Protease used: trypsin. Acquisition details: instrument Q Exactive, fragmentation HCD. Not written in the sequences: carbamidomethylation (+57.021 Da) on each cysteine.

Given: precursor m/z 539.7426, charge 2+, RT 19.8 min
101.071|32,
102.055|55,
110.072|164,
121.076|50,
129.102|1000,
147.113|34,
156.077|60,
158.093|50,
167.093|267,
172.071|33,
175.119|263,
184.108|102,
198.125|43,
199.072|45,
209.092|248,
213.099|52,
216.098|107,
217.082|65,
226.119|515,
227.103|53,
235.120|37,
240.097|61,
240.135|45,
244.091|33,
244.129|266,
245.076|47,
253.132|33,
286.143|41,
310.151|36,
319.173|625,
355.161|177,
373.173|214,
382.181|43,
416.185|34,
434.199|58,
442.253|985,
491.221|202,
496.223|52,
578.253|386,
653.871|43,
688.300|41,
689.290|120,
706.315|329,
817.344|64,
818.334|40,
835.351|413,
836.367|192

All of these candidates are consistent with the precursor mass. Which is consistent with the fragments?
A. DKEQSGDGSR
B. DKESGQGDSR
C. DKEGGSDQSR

Best fit: A

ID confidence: very high, 99%
Marked peaks: y3 319.17 | b2-H2O 226.12 | y8 835.35 | y6 578.25 | y7 706.32 | b2 244.13 | y1 175.12 | b3 373.17 | y5 491.22 | b3-H2O 355.16 | y7-NH3 689.29 | int QS 216.10 | y4 434.20 | imm. E 102.06 | b2-NH3 227.10 | y1-NH3 158.09 | y7-H2O 688.30 | y8-NH3 818.33 | y4-H2O 416.19 | imm. Q 101.07